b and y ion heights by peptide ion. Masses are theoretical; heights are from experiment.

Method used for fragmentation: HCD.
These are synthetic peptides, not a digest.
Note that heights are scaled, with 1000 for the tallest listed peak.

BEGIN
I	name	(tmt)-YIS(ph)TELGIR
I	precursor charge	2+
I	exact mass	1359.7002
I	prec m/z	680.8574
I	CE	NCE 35
      Mass  Rel. Int.        ion
================================
   175.119       1000        y1+
   288.203        100        y2+
   345.224        180        y3+
   393.234        550        b1+
   458.309        720        y4+
   506.318        200        b2+
   587.351        210        y5+
   688.399        260        y6+
   903.406         70        b5+
END

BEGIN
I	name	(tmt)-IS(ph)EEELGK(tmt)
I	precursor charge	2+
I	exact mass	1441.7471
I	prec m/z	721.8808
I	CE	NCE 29
      Mass  Rel. Int.        ion
================================
   343.254       1000        b1+
   376.276        330        y1+
   433.297        820        y2+
   510.253        220        b2+
   546.381        650        y3+
   639.295        160        b3+
   675.424        580        y4+
   768.338        230        b4+
   804.466        440        y5+
   897.380        220        b5+
   933.509        640        y6+
  1010.464        150        b6+
  1067.486         40        b7+
  1100.507        110        y7+
END

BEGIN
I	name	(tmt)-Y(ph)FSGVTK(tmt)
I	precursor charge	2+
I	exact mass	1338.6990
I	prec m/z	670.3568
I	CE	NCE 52
      Mass  Rel. Int.        ion
================================
   376.276        500        y1+
   473.200       1000        b1+
   477.323        350        y2+
   576.392         50        y3+
   620.268        160        b2+
   633.413         70        y4+
   707.300        100        b3+
   720.445         50        y5+
   764.322        180        b4+
   863.390         20        b5+
   867.514         20        y6+
END

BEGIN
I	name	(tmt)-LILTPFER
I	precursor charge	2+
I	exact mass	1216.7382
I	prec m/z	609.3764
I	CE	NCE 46
      Mass  Rel. Int.        ion
================================
   175.119       1000        y1+
   304.162         80        y2+
   343.254        970        b1+
   451.230         30        y3+
   456.338        880        b2+
   548.283        300        y4+
   569.422        600        b3+
   649.330         60        y5+
   670.470        350        b4+
   762.414         90        y6+
   875.499        100        y7+
END

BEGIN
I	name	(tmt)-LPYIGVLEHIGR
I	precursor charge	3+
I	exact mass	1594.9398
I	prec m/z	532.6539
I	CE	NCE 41
      Mass  Rel. Int.        ion
================================
   175.119        140        y1+
   232.140        170        y2+
   241.645        180       y4++
   306.167         30       y5++
   343.254       1000        b1+
   345.224        220        y3+
   362.709         40       y6++
   440.307        160        b2+
   482.283        430        y4+
   603.370        920        b3+
   611.326        350        y5+
   716.454        140        b4+
   724.410        380        y6+
   773.476        590        b5+
   823.478         70        y7+
   872.544        120        b6+
   880.500        330        y8+
   985.628         20        b7+
   993.584         50        y9+
  1114.671         10        b8+
  1156.647         10       y10+
END

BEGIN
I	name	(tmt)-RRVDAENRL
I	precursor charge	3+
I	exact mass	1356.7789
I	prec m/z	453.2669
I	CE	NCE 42
      Mass  Rel. Int.        ion
================================
   132.102         72        y1+
   193.639         48       b1++
   271.690        145       b2++
   288.203         72        y2+
   321.224        181       b3++
   378.738       1000       b4++
   386.271        145        b1+
   402.246        446        y3+
   414.256         84       b5++
   478.777        289       b6++
   486.765         60       y8++
   531.289        157        y4+
   535.799        771       b7++
   602.326        723        y5+
   717.353        181        y6+
   816.421         84        y7+
END

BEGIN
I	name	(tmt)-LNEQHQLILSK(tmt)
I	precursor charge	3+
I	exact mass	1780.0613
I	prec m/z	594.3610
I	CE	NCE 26
      Mass  Rel. Int.        ion
================================
   376.276        150        y1+
   426.232        200       b5++
   463.308        410        y2+
   465.813         30       y6++
   490.262       1000       b6++
   534.342         70       y7++
   546.804        940       b7++
   576.392        630        y3+
   586.340         90        b3+
   598.372         30       y8++
   603.346        670       b8++
   659.888        190       b9++
   689.476        420        y4+
   703.404         50      b10++
   714.398        170        b4+
   802.560        360        y5+
   851.457        160        b5+
   930.619         80        y6+
END

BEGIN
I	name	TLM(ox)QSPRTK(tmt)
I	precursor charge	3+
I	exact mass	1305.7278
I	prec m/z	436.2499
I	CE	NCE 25
      Mass  Rel. Int.        ion
================================
   215.139        100        b2+
   365.742         40       y4++
   376.276         20        y1+
   409.258        100       y5++
   473.288        250       y6++
   546.805       1000       y7++
   603.347         80       y8++
END

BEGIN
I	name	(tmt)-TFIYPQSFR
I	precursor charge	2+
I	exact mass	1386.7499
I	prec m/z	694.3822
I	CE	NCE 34
      Mass  Rel. Int.        ion
================================
   175.119        410        y1+
   322.187         80        y2+
   331.218        510        b1+
   409.219         50        y3+
   478.286        440        b2+
   537.278         30        y4+
   591.370        790        b3+
   634.331        460        y5+
   754.434       1000        b4+
   797.394        390        y6+
   910.478        270        y7+
   979.545        120        b6+
  1057.547        430        y8+
  1066.577         90        b7+
  1213.646         80        b8+
END

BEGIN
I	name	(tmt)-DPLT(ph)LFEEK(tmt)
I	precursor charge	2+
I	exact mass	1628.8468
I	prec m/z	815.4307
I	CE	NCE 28
      Mass  Rel. Int.        ion
================================
   345.197       1000        b1+
   376.276        210        y1+
   505.318        110        y2+
   555.334        140        b3+
   634.361        140        y3+
   643.336         50       y8++
   781.429        250        y4+
   894.513        410        y5+
  1125.543         40        b7+
  1254.586         30        b8+
  1285.664        250        y8+
END

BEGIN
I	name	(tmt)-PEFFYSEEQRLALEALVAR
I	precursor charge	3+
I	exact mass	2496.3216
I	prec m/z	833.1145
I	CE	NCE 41
      Mass  Rel. Int.        ion
================================
   175.119       1000        y1+
   246.156        130        y2+
   456.266        480        b2+
   458.309        100        y4+
   529.346        450        y5+
   603.334        520        b3+
   620.380        290      y11++
   658.388        110        y6+
   684.902        140      y12++
   750.402        570        b4+
   771.472        220        y7+
   842.509        360        y8+
   863.936        140      b12++
   913.466        200        b5+
   955.594        410        y9+
   984.999        470      b14++
  1000.498        190        b6+
  1020.517        110      b15++
  1021.539        130      y17++
  1077.059        130      b16++
  1129.540        120        b7+
  1162.112        100      b18++
END

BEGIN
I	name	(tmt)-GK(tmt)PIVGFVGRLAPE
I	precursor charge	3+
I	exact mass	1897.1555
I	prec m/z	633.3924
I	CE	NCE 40
      Mass  Rel. Int.        ion
================================
   148.060         20        y1+
   245.113       1000        y2+
   287.192        100        b1+
   316.150         70        y3+
   322.728        410       b2++
   371.255         90       b3++
   427.797        660       b4++
   477.331        360       b5++
   505.842        400       b6++
   579.376        530       b7++
   585.336         30        y5+
   628.910        240       b8++
   642.357        120        y6+
   644.450         80        b2+
   657.421        160       b9++
   735.471         70      b10++
   741.425         90        y7+
   792.013         20      b11++
   806.493         80      y13++
   827.532         20      b12++
   854.586         20        b4+
   888.494         70        y8+
   945.515        360        y9+
   953.655         20        b5+
  1044.584        180       y10+
  1157.668         50       y11+
  1254.720        240       y12+
END